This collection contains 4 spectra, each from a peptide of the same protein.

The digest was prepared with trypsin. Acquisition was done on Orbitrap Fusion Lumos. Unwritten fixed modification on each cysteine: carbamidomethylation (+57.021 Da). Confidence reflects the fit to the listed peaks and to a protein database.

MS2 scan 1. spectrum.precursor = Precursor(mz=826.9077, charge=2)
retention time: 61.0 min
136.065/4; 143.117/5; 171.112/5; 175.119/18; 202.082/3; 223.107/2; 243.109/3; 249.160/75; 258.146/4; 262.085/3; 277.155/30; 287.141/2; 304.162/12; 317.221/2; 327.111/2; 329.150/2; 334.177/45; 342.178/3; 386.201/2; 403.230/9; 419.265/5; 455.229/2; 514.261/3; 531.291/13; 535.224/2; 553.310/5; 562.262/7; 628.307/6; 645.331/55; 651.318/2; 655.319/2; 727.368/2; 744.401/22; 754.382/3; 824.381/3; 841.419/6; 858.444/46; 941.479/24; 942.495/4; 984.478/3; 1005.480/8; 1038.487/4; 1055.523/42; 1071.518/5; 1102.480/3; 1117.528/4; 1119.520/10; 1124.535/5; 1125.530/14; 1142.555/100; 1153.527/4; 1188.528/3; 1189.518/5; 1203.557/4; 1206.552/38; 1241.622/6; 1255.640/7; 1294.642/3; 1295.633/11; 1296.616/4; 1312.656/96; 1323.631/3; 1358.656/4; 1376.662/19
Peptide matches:
* YIGLSNM(ox)NVNQVER (0.99)
Fragment matches: 143.117: int IG-CO; 171.112: int IG; 175.119: y1; 202.082: int SN; 243.109: int NQ; 249.160: a2; 258.146: int GLS; 262.085: int NM(ox); 277.155: b2; 304.162: y2; 334.177: b3; 342.178: int VNQ; 386.201: y3-NH3; 403.230: y3; 514.261: y4-NH3; 531.291: y4; 628.307: y5-NH3; 645.331: y5; 651.318: y11-H2O 2+; 727.368: y6-NH3; 744.401: y6; 841.419: y7-NH3; 858.444: y7; 941.479: y8-CH4SO; 1005.480: y8; 1055.523: y9-CH4SO; 1119.520: y9; 1142.555: y10-CH4SO; 1189.518: y10-NH3; 1206.552: y10; 1255.640: y11-CH4SO; 1312.656: y12-CH4SO; 1358.656: y12-H2O; 1376.662: y12

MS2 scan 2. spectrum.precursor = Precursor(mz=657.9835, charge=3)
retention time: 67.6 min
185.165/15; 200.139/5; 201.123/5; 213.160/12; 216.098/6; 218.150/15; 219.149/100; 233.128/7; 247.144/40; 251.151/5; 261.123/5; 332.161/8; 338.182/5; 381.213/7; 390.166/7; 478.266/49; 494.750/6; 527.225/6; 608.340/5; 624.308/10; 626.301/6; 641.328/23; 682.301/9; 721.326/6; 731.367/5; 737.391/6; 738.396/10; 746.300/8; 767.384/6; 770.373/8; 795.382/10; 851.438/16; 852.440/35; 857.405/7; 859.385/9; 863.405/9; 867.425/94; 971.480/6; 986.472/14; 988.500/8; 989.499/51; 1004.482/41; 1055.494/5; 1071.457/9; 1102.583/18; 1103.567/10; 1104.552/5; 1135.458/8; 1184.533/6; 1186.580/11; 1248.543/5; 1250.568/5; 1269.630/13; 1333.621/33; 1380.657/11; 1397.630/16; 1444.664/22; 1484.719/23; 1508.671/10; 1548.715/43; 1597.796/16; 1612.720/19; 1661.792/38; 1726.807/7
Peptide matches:
* FVLSQM(ox)M(ox)VHPEYPYAK (0.99)
Fragment matches: 185.165: int VL-CO; 200.139: y2-H2O; 201.123: y2-NH3; 213.160: int VL; 216.098: int SQ; 218.150: y2; 219.149: a2; 233.128: int YP-CO; 247.144: b2; 261.123: int YP; 332.161: int PYA; 381.213: y3; 390.166: int PEY; 478.266: y4; 527.225: int HPEY; 624.308: y5-NH3; 641.328: y5; 770.373: y6; 863.405: y14 2+; 867.425: y7; 986.472: y8-H2O; 1004.482: y8; 1333.621: y11-CH4SO; 1397.630: y11; 1508.671: y12-NH3; 1548.715: y13-CH4SO; 1612.720: y13; 1661.792: y14-CH4SO

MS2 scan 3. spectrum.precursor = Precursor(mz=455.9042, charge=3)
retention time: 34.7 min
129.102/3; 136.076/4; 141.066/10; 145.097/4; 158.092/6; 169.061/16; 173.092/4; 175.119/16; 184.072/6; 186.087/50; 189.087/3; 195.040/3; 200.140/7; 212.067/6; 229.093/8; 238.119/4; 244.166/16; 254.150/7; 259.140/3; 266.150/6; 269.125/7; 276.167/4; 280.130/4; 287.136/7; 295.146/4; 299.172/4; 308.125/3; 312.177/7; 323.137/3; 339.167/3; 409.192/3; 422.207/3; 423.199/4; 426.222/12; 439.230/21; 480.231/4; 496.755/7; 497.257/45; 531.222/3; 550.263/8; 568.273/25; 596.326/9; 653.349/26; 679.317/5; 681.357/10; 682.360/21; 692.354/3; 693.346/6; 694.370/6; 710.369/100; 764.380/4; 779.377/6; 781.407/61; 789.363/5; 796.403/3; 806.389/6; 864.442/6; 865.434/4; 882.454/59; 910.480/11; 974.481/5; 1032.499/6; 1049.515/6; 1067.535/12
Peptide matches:
* ANIGQTAGGVANHR (0.99)
Fragment matches: 145.097: int TA-CO; 158.092: a2; 169.061: b2-NH3; 173.092: int TA; 175.119: y1; 186.087: b2; 269.125: int GQT-H2O; 287.136: int GQT; 299.172: b3; 312.177: y2; 339.167: b4-NH3; 409.192: y3-NH3; 426.222: y3; 480.231: y4-NH3; 496.755: y10-H2O 2+; 497.257: y4; 568.273: b6-NH3; 596.326: y5; 653.349: y6; 693.346: y7-NH3; 710.369: y7; 764.380: y8-NH3; 781.407: y8; 864.442: y9-H2O; 865.434: y9-NH3; 882.454: y9; 1049.515: y11-H2O; 1067.535: y11

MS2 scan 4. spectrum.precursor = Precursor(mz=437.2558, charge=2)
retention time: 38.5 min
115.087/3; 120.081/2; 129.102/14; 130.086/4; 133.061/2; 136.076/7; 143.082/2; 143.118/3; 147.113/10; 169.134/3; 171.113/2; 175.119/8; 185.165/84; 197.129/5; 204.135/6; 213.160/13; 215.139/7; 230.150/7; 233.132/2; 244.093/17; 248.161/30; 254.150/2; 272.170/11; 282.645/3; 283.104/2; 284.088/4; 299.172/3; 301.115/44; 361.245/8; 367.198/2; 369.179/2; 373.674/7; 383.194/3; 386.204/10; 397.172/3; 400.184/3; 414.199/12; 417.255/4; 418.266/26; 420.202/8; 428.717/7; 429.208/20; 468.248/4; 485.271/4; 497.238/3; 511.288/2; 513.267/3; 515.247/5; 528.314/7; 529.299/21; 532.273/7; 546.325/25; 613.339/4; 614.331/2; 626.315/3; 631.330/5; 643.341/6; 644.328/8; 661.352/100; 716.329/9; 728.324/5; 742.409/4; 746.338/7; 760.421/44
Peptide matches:
* LVDQGLTK (0.99)
Fragment matches: 129.102: y1-H2O; 130.086: y1-NH3; 143.118: int GL-CO; 147.113: y1; 171.113: int GL; 185.165: a2; 197.129: int LT-H2O; 213.160: b2; 215.139: int LT; 230.150: y2-H2O; 244.093: int DQ; 248.161: y2; 299.172: int QGL; 301.115: int DQG; 361.245: y3; 400.184: int VDQG; 414.199: int DQGL; 418.266: y4; 485.271: a5; 513.267: b5; 528.314: y5-H2O; 529.299: y5-NH3; 546.325: y5; 643.341: y6-H2O; 644.328: y6-NH3; 661.352: y6; 742.409: y7-H2O; 760.421: y7

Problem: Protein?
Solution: NADP-dependent oxidoreductase domain-containing protein (g.36223, A0A1B6FRX0, Cuerna arida).

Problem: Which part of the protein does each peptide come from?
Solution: ANIGQTAGGVANHR (126-139), LVDQGLTK (159-166), YIGLSNMNVNQVER (167-180), FVLSQMMVHPEYPYAK (312-327).

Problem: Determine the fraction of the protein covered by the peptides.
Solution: They cover 16% of the protein, 52 of its 328 residues.